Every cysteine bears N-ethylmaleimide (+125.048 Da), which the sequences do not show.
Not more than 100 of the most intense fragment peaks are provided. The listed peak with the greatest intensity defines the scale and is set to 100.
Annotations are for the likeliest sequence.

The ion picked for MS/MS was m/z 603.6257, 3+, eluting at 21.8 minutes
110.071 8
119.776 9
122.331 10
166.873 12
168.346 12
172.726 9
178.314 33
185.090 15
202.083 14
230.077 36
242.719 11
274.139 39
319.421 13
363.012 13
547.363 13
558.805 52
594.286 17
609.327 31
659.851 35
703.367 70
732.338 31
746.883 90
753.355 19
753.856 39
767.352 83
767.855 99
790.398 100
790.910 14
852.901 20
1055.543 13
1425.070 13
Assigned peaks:
110.071 → imm. H
202.083 → a2
230.077 → b2
558.805 → y10++
609.327 → y11++
659.851 → y12++
703.367 → y13++
746.883 → y14++
790.398 → y15++
Best hit: NDSSSTTPRPNPATHAR (90%)
Chemical formula: C72H117N27O28
Calculated mass: 1807.8561 Da
Share of listed intensity explained: 45%
Backbone bonds with an ion: 6 of 16
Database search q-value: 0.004
Observed mass: 1807.855 Da
Termini: one end was not made by the enzyme

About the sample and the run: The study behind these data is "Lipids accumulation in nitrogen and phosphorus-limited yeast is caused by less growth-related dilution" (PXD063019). The study covers Yarrowia lipolytica and Rhodotorula toruloides. Sample details: strain: IFO0880; material: cells; method: label-free data-dependent acquisition, Orbitrap Fusion Lumos. The proteins were cleaved with trypsin. The peptide ions were fragmented by HCD.